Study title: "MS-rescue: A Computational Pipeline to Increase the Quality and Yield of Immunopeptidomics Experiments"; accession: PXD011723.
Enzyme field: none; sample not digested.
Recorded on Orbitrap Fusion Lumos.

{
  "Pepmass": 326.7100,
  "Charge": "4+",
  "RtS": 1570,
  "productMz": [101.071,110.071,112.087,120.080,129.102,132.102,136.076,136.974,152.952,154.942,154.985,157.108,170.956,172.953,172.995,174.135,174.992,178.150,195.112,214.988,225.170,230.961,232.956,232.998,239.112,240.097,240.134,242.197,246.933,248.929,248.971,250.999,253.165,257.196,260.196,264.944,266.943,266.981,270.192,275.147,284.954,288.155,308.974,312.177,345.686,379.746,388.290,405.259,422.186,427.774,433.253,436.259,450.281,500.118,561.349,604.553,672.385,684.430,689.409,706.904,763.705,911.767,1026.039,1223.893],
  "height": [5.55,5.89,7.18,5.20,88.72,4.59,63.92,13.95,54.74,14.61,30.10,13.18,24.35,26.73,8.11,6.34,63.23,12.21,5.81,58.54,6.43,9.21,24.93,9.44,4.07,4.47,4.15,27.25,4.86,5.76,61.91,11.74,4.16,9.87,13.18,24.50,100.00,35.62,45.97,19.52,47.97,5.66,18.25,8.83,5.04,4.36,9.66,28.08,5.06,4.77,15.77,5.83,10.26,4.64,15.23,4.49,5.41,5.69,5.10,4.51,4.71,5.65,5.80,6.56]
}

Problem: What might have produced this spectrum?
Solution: RLYKQQVKKL, very strong, 99%

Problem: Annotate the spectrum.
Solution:
- 136.076: immonium Y
- 270.192: b2
- 405.259: a3
- 242.197: a2
- 433.253: b3
- 561.349: b4
- 260.196: y2
- 388.290: y3
- 112.087: immonium R-NH3
- 101.071: immonium Q
- 672.385: b5-NH3
- 689.409: b5
- 427.774: y7-NH3++
- 132.102: y1
- 253.165: b2-NH3

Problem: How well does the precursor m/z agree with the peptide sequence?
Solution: The error is -2.1 ppm relative to the theoretical m/z of 326.7107.